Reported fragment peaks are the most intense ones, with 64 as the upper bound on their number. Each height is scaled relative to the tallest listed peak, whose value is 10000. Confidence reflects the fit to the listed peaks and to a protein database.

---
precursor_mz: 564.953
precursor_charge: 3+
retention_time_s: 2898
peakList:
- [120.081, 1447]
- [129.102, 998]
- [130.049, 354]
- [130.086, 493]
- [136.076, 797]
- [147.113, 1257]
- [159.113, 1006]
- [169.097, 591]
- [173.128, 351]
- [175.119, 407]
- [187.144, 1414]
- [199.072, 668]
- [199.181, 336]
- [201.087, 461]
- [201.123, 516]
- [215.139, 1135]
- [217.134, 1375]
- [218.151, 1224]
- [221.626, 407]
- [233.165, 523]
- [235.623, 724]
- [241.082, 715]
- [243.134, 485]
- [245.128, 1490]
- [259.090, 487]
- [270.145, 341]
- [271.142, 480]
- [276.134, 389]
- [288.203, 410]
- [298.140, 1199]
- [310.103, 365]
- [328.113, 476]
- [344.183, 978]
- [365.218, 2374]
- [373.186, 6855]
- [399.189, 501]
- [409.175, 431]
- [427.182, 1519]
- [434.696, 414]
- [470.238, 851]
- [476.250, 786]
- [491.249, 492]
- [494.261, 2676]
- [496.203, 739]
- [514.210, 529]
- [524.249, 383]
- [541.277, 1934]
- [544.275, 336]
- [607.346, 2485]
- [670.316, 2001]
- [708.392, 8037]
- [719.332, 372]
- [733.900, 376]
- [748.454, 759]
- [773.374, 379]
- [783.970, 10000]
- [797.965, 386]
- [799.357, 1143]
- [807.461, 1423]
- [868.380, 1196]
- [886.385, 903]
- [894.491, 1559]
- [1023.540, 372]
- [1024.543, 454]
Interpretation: PFQPAEESVTLEFAK (99%)
Modifications: none
Theoretical neutral mass: 1691.8407 Da
Intensity explained: 70%
Backbone bonds with an ion: 13 of 14
Protein: RAB6-interacting golgin (GORAB, Q5T7V8)
Residues: 310-324
Neutral mass: 1691.837 Da
Ion assignments:
  708.392 y6+
  373.186 b3+
  494.261 y4+
  607.346 y5+
  365.218 y3+
  670.316 b6+
  541.277 b5+
  894.491 y8+
  427.182 int(PAEE)
  245.128 b2+
  120.081 immonium F
  807.461 y7+
  187.144 int(TL-CO)
  217.134 a2+
  147.113 y1+
  218.151 y2+
  298.140 int(PAE)
  868.380 b8-H2O+
  799.357 b7+
  215.139 int(TL)
  129.102 y1-H2O+
  344.183 int(TLE)
  470.238 b4+
  476.250 y4-H2O+
  241.082 int(EE-H2O)
  169.097 int(PA)
  514.210 int(PAEES)
  201.123 y2-NH3+
  130.086 y1-NH3+
  491.249 int(TLEF)
  259.090 int(EE)
  243.134 int(LE)
  201.087 int(AE)
  1024.543 y9+ M+1
  276.134 int(FQ)
  524.249 b5-NH3+
  1023.540 y9+

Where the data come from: The biological source of the sample is Homo sapiens. Digest: trypsin. Fragmentation by HCD.